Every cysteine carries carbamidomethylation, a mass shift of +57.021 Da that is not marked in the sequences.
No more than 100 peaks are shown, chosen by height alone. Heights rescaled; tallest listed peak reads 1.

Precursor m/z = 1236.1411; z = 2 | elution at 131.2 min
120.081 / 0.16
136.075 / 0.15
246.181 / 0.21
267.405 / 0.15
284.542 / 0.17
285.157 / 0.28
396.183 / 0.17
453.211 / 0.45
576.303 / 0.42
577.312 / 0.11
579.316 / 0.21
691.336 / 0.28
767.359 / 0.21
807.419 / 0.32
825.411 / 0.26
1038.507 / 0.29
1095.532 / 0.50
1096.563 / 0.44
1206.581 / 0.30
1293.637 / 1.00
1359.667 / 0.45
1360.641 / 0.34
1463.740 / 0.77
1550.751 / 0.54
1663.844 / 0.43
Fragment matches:
120.081  F immonium
246.181  y2
285.157  internal-GVQ
396.183  b4
579.316  y5
807.419  y7
1206.581  y11
1293.637  y12
1463.740  y14
Rank 1: (-17.03)-QGVQAISDLIAVSGEVNLDFADVK (prob. 90%)
Modified residues: cyclisation to pyroglutamate on the N-terminus
Error: +3.4 ppm
Intensity explained: 40%
Source protein: Cell division protein FtsZ (ftsZ, B5LV61)
Position in protein: 192-215
Observed mass: 2470.268 Da
Order not fixed by the main ion series: Q1-Q4, A5-I10, A11-V12, G14-N17, L18-D19, F20-D22, V23-K24

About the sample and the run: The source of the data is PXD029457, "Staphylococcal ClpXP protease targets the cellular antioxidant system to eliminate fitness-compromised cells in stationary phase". Derived from Staphylococcus aureus. Protein digestion was performed with trypsin. Measurements were performed with Orbitrap Fusion Lumos as the instrument.